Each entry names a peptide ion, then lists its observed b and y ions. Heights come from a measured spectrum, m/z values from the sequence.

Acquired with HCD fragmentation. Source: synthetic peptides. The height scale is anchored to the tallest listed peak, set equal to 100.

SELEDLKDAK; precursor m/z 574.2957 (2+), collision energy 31
147.113 44 y1
217.082 100 b2
218.150 72 y2
330.166 21 b3
333.177 11 y3
466.258 56 y8++
689.383 27 y6
818.425 57 y7
930.441 40 b8
931.509 50 y8

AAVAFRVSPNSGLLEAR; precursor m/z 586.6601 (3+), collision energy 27
143.081 23 b2
175.119 2 y1
242.150 23 b3
244.645 3 y4++
246.156 11 y2
301.187 2 y5++
308.682 1 b6++
313.187 5 b4
329.698 1 y6++
373.214 1 y7++
375.199 13 y3
401.732 1 b8++
450.259 1 b9++
460.255 1 b5
478.762 18 y9++
488.283 31 y4
507.280 1 b10++
522.278 3 y10++
550.796 3 b11++
571.812 1 y11++
579.307 2 b12++
601.367 9 y5
616.357 2 b6
635.849 1 b13++
649.862 5 y12++
658.388 17 y6
692.391 1 b14++
723.397 42 y13++
745.420 14 y7
758.915 100 y14++
802.457 15 b8
808.449 56 y15++
843.968 5 y16++
859.463 5 y8
956.516 5 y9
1013.553 2 b10
1043.548 1 y10
1100.585 1 b11
1142.616 1 y11
1157.606 3 b12
1270.690 1 b13

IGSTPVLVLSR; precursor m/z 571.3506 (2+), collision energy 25
171.113 15 b2
175.119 1 y1
258.145 6 b3
262.151 4 y2
343.732 1 y6++
359.193 14 b4
375.235 12 y3
392.258 36 y7++
442.782 10 y8++
456.245 1 b5
474.303 9 y4
486.298 1 y9++
514.809 1 y10++
555.314 2 b6
587.388 10 y5
668.398 1 b7
686.456 5 y6
767.466 2 b8
783.509 100 y7
880.550 1 b9
884.556 7 y8
971.588 11 y9
1028.610 20 y10

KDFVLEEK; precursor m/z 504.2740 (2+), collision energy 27
147.113 43 y1
244.129 22 b2
276.155 37 y2
382.713 1 y6++
391.198 8 b3
405.198 22 y3
490.266 15 b4
518.282 40 y4
603.350 13 b5
617.350 19 y5
732.393 22 b6
764.419 51 y6
861.435 21 b7
879.446 100 y7

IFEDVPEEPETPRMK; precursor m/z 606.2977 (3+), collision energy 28
147.113 6 y1
261.160 21 b2
316.681 1 y5++
390.202 3 b3
429.729 14 y7++
494.250 4 y8++
505.229 7 b4
531.307 11 y4
558.771 1 y9++
604.298 6 b5
607.298 100 y10++
632.355 8 y5
656.832 15 y11++
714.345 11 y12++
761.397 4 y6
770.370 5 b13++
778.867 35 y13++
830.393 1 b7
852.401 18 y14++
858.450 47 y7
959.436 1 b8
987.493 8 y8
1116.535 4 y9
1213.588 26 y10

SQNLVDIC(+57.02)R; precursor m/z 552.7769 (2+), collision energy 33
175.119 16 y1
216.098 92 b2
330.141 37 b3
335.150 12 y2
443.225 15 b4
448.234 44 y3
509.261 1 y8++
542.293 1 b5
563.261 75 y4
662.329 93 y5
775.413 38 y6
889.456 100 y7

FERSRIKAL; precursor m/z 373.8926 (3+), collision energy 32
132.102 43 y1
203.139 6 y2
277.118 7 b2
331.234 3 y3
338.680 33 b5++
395.222 8 b6++
433.219 4 b3
459.269 100 b7++
486.801 11 y8++
494.788 11 b8++
789.437 5 b6

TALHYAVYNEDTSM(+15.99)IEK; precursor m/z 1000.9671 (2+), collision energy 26
147.113 16 y1
173.092 17 b2
276.155 31 y2
423.235 100 b4
586.298 90 b5
623.307 16 y5
657.336 73 b6
724.355 31 y6
756.404 52 b7
858.383 91 y14++
914.925 22 y15++
919.467 41 b8
950.443 18 y16++
1082.467 39 y9
1162.553 26 b10
1245.530 69 y10
1344.599 38 y11
1415.636 97 y12
1578.699 69 y13

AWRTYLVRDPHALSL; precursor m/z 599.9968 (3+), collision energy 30
110.071 11 imm(H)
132.102 20 y1
219.134 22 y2
332.218 2 y3
523.798 3 b8++
540.314 2 y5
581.312 100 b9++
629.838 18 b10++
637.367 9 y6
698.368 34 b11++
733.886 30 b12++
790.428 15 b13++
791.420 5 b6
833.944 5 b14++

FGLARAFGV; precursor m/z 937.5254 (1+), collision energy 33
175.108 4 y2
205.097 22 b2
318.181 62 b3
322.176 6 y3
389.218 27 b4
393.213 3 y4
545.319 100 b5
549.314 16 y5
616.357 20 b6
620.352 11 y6
733.436 7 y7
763.425 14 b7
790.457 9 y8
820.446 16 b8

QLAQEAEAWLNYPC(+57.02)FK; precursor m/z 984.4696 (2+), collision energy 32
147.113 3 y1
242.150 17 b2
294.181 10 y2
313.187 26 b3
441.246 4 b4
454.212 9 y3
551.265 100 y4
570.288 3 b5
641.325 2 b6
714.328 21 y5
770.368 1 b7
828.371 21 y6
828.380 21 y13++
841.405 2 b8
941.455 19 y7
1127.534 14 y8
1198.571 11 y9
1254.611 1 b11
1327.614 7 y10
1398.651 10 y11
1527.694 5 y12
1655.752 2 y13
1726.789 4 y14

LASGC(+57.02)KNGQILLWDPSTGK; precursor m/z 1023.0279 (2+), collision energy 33
147.113 2 y1
185.128 3 b2
204.134 5 y2
305.182 12 y3
392.214 4 y4
489.267 100 y5
604.294 22 y6
617.308 3 b6
731.350 4 b7
790.373 12 y7
903.457 9 y8
916.431 9 b9
1016.541 10 y9
1029.515 8 b10
1129.625 5 y10
1142.599 4 b11
1428.748 3 y13
1556.789 10 b14